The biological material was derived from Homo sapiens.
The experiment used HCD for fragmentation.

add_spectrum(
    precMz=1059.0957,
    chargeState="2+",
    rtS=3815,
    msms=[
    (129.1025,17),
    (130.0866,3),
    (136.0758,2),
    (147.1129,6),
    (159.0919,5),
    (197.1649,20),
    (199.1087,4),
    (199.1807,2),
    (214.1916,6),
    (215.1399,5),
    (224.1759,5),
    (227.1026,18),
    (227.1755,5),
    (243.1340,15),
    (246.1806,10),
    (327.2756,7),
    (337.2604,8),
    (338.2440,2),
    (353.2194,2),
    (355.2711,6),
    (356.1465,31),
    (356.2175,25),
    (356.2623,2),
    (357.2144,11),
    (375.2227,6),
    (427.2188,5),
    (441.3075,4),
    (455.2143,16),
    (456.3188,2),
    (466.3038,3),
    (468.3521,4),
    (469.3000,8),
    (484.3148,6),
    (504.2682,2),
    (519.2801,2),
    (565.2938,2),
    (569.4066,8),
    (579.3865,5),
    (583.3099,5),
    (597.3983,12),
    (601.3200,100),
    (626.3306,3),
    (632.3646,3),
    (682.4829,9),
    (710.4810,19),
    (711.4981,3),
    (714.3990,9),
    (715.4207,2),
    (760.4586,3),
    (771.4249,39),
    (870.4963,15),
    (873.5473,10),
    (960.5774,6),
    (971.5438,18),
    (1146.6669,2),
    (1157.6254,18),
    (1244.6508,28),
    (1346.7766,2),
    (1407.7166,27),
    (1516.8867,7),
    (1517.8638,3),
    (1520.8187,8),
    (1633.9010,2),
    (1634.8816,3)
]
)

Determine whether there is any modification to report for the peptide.
No, there is none to report.

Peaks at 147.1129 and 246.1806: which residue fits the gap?
A gap of 99.0677 fits valine (V), residue mass 99.0684.

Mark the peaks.
601.3200 y5
771.4249 y7
356.1465 int. PEE
1244.6508 y11
1407.7166 y12
356.2175 int. ILE
710.4810 b6
971.5438 y9
227.1026 int. PE
1157.6254 y10
129.1025 y1-H2O
455.2143 int. PEEV
243.1340 int. LE
870.4963 y8
597.3983 b5
357.2144 y3-H2O
246.1806 y2
873.5473 b7
714.3990 y6
682.4829 a6
469.3000 int. ILEL
337.2604 b3-H2O
1520.8187 y13
569.4066 a5
327.2756 a3
1516.8867 b13
484.3148 b4
375.2227 y3
214.1916 a2
960.5774 b8
147.1129 y1
355.2711 b3
227.1755 int. IL
583.3099 y5-H2O
224.1759 b2-H2O
159.0919 imm W
215.1399 int. LE-CO
579.3865 b5-H2O
199.1087 int. PE-CO
466.3038 b4-H2O
130.0866 y1-NH3
1146.6669 b9
338.2440 b3-NH3
1633.9010 y14
136.0758 imm Y
199.1807 int. IL-CO
1346.7766 b11
504.2682 y4
519.2801 int. ELLY
456.3188 a4

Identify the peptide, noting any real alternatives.
1. KILELLYSWTVGLPEEVK, probability 99%

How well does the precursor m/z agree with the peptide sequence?
Error in ppm: -2.4 (calculated m/z 1059.0983).

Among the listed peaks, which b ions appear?
b3, b4, b5, b6, b7, b8, b9, b11 and b13.